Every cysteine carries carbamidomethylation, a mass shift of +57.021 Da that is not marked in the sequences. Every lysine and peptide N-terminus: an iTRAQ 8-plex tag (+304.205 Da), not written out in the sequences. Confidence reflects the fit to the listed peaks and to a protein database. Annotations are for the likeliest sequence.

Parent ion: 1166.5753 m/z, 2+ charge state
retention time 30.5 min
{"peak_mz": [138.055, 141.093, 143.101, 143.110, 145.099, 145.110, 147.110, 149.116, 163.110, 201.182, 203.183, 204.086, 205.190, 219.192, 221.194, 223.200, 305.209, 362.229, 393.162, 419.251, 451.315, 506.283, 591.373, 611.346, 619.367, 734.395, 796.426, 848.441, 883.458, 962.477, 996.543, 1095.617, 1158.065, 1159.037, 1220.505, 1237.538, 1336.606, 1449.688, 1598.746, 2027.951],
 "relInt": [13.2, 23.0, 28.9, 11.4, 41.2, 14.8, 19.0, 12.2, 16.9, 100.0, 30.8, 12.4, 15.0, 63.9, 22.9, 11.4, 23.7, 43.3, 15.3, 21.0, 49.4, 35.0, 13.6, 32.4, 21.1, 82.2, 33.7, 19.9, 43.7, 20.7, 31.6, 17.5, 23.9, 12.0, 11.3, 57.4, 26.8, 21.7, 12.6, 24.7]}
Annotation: y(1) +K (451.315) | y(2) +C (611.346) | y(4) +GQ (796.426) | y(5) +S (883.458) | y(6) +L (996.543) | y(7) +V (1095.617) | y(11) (1598.746) | b(1) +G (362.229) | b(2) +G (419.251) | b(3) +S (506.283) | b(4) +L (619.367) | b(5) +D (734.395) | b(6) +N (848.441) | b(7) +N (962.477) | b(9) +CD (1237.538) | b(10) +V (1336.606) | b(11) +L (1449.688) | b(9)-NH3 (1220.505) | a(4) (591.373) | prec-NH3^2 (1158.065) | intact tag (305.209)
Suggested sequence: GGSLDNNCDVLSGQCK (0.99)
PTMs: only the fixed ones
Molecular formula: C80[13C]14H158N28[15N]2O34S2
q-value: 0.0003
Protein match: Laminin subunit beta-1 (C7M84_007646, A0A423TBN1)
Organism: Penaeus vannamei

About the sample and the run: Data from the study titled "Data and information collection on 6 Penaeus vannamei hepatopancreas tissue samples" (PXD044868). The sample comes from Penaeus vannamei. Sample conditions: material: hepatopancreas; treatment: white spot syndrome virus infection; time: 12 h post infection. Proteolysis was carried out with trypsin. The data come from Q Exactive HF.